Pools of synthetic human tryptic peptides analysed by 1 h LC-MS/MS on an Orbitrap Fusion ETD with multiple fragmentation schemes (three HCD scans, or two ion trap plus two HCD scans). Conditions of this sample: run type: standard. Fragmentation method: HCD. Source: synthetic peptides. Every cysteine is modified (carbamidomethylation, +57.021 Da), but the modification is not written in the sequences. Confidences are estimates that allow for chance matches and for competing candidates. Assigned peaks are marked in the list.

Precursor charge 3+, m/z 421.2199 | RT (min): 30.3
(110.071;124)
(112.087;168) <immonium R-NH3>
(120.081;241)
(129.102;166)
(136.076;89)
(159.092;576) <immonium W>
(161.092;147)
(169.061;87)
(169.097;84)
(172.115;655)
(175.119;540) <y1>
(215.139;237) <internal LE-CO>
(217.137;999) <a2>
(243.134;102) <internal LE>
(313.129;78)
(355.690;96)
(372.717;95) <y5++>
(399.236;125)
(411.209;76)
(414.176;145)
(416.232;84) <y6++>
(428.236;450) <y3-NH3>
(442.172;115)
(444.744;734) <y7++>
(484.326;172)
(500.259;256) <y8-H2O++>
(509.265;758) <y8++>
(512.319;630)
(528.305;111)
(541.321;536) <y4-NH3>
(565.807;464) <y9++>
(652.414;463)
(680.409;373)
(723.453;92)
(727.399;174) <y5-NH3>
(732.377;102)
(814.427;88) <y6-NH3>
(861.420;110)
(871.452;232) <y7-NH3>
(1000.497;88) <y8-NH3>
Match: MLEGSWINRR
Match confidence: 0.99
Other contenders: none found
Mods: none
Chemical formula: C54H88N18O15S
Theoretical neutral mass: 1260.6397 Da
Explained intensity: 61%
Observed mass: 1260.638 Da
Order not shown by the fragments: W6-R9